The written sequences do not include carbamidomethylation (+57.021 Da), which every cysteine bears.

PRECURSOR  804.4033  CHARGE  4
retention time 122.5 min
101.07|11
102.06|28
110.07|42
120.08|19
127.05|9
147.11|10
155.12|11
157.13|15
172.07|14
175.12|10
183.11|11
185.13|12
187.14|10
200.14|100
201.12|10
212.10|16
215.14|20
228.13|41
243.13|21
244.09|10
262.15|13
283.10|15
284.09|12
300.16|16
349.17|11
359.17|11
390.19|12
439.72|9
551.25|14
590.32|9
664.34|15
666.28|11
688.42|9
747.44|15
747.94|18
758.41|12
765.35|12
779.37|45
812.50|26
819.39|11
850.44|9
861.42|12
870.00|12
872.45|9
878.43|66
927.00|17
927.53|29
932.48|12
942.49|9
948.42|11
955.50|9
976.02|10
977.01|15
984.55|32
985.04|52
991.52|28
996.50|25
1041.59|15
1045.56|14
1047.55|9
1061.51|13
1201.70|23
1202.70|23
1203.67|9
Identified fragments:
147.11 y1
349.17 y3
819.39 y7
1061.51 y9
996.50 y27^3+
228.13 b2
779.37 b7
390.19 b7^2+
861.42 y15-17^2+
850.44 b16-18^2+
200.14 a2
300.16 internal DAI
101.07 imm(Q)
102.06 imm(E)
110.07 imm(H)
Proposed peptides:
- NLIDEGHAATQLVNQLHDAIIENENLSDK (0.90)
Mods: none
Molecular formula: C136H220N40O50
Calculated monoisotopic mass: 3213.5902 Da
Error: -1.9 ppm
Backbone bonds with an ion: 6 of 28
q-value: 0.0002
Observed mass: 3213.584 Da
Residues the ladder does not order: N1-L2, I3-H7, A8-I20, I21-E22, N23-L26, S27-D28

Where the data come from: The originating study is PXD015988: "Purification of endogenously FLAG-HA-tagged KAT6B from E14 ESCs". The sample comes from Mus musculus. Endogenous KAT6B was tagged at its N-terminus with FLAG-HA by CRISPR editing in mouse E14 embryonic stem cells, and KAT6B with its associated proteins was purified from nuclear extract by anti-FLAG affinity purification to identify interaction partners. Three replicate purifications were analysed. The protease here was trypsin. Acquisition: HCD on Orbitrap Fusion Lumos.